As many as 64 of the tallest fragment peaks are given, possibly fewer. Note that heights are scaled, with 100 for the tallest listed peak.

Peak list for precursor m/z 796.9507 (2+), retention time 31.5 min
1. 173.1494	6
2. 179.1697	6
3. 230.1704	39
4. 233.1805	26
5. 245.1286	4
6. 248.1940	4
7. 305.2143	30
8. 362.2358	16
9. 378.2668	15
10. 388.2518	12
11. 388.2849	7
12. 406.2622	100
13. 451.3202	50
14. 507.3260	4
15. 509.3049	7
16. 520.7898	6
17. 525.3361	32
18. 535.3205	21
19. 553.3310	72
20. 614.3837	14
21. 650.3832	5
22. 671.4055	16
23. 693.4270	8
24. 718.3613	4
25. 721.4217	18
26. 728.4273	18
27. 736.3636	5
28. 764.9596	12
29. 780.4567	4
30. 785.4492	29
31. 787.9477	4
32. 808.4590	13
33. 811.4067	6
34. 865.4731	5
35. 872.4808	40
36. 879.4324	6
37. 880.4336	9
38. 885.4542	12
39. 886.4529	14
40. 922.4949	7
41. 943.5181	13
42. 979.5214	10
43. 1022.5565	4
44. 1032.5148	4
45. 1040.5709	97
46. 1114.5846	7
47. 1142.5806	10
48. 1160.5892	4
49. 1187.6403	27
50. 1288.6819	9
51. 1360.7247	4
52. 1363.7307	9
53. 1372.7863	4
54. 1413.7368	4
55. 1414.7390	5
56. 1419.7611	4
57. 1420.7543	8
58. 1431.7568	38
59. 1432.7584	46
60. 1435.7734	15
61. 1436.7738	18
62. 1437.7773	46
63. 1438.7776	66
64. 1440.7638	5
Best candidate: (tmtpro)-TFPASGGGYK(tmtpro)
ID confidence: very strong
Intensity explained: 58% | Bonds covered: 9 of 9 | Protein match: Insulin receptor substrate 2 (IRS2, Q9Y4H2) | Protein positions: 719-728 | Taxon: Homo sapiens | Observed mass: 1591.887 Da
Peak identities: 245.13 = int FP, 305.21 = intact tag, 378.27 = a1, 406.26 = b1, 451.32 = y1, 520.79 = y8²⁺, 525.34 = a2, 535.32 = b2-H2O, 553.33 = b2, 614.38 = y2, 650.38 = b3, 671.41 = y3, 693.43 = a4, 721.42 = b4, 728.43 = y4, 780.46 = a5, 785.45 = y5, 787.95 = prec-H2O²⁺, 808.46 = b5, 865.47 = b6, 872.48 = y6, 922.49 = b7, 943.52 = y7, 979.52 = b8, 1022.56 = y8-H2O, 1040.57 = y8, 1114.58 = a9, 1142.58 = b9, 1187.64 = y9

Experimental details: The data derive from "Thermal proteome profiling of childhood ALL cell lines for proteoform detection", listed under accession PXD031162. The specimen is from Homo sapiens. Sample details: material: cells; health: childhood B cell precursor acute lymphoblastic leukemia; extract: soluble protein after heat treatment; fraction: 56. enzyme=trypsin. Recorded with HCD fragmentation (instrument: Q Exactive HF).